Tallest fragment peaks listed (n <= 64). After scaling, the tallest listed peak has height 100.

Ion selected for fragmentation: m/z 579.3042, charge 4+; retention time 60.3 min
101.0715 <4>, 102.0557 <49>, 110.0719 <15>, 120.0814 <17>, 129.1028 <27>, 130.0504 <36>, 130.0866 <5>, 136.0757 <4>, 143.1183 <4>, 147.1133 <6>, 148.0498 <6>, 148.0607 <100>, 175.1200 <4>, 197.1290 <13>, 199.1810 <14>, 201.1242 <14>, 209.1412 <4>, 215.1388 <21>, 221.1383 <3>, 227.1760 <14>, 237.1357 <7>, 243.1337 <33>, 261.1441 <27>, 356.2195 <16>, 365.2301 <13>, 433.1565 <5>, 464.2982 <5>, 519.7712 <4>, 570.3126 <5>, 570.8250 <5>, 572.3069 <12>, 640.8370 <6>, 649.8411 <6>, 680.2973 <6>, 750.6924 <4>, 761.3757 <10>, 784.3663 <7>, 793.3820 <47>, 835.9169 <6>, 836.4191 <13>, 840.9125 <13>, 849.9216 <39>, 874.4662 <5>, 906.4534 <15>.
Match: KVHVTKDM[+15.9949]TLEGDDLILEIE
ID confidence: 0.90
Modified residues: oxidation on M8
Molecular formula: C100H168N24O36S
Calculated monoisotopic mass: 2313.1774 Da
Mass error: +4.5 ppm
Intensity explained: 77%
Cleavages seen: 8 of 19
Protein match: Pyruvate carboxylase, mitochondrial (PC, P11498)
Neutral mass: 2313.188 Da
Residues the ladder does not order: K1-H3, T5-E11, G12-D14, L17-E18
Marked peaks:
- y1+, 148.06
- y2+, 261.14
- b3+, 365.23
- b4+, 464.30
- b11++, 649.84
- b14++, 793.38
- b15++, 849.92
- b16++, 906.45
- y1-H2O+, 130.05
- y2-H2O+, 243.13
- b9-H2O++, 519.77
- b11-H2O++, 640.84
- b14-H2O++, 784.37
- b15-H2O++, 840.91
- internal TL-H2O, 197.13
- internal LI-CO, 199.18
- internal VT, 201.12
- internal VH-CO, 209.14
- internal TL, 215.14
- internal LI, 227.18
- internal VH, 237.14
- internal ILE, 356.22
- imm(E), 102.06
- imm(H), 110.07

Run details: Conditions of this sample: organism: Homo sapiens; hepatitis C virus; strain: Huh7.5; material: cell lysate streptavidin pull-down; extract: biotinylated proteins, streptavidin enrichment, in-gel trypsin digest. Proteolysis: trypsin. The instrument was Q Exactive, and the fragmentation method was HCD.